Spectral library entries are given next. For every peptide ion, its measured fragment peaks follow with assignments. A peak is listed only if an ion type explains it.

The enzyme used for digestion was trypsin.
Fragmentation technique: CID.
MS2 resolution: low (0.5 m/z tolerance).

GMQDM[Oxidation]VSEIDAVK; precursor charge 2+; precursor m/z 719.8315
432.1 66 (y(4) or b(4))
545.2 30 (y(5))
674.2 28 (y(6))
678.1 57 (b(6))
710.4 88 (prec-H2O 2+)
761.2 100 (y(7))
762.2 37 (y(7) M+1)
860.2 38 (y(8))
1007.1 41 (y(9) or b(9))
1122.2 29 (b(10) or y(10))
1292.2 34 (b(12))
1293.2 25 (b(12) M+1)
Estimated confidence: 0.90
Other candidates: GM[Oxidation]QDMVSEIDAVK, probability 0.10

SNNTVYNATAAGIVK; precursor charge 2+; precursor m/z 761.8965
399.0 13 (b(4)-H2O or y(4)-NH3)
416.2 22 (y(4))
487.2 22 (y(5))
498.1 46 (b(5)-H2O)
516.0 30 (b(5))
517.0 12 (b(5) M+1)
558.2 12 (y(6))
659.2 25 (y(7))
660.2 7 (y(7) M+1)
661.3 26 (y(13) 2+)
679.0 12 (b(6))
730.1 19 (y(8))
752.9 100 (prec-H2O 2+)
844.2 31 (y(9))
864.0 9 (b(8))
1007.2 100 (y(10))
1019.3 7 (b(10)-NH3)
1106.3 27 (y(11))
Estimated confidence: 0.99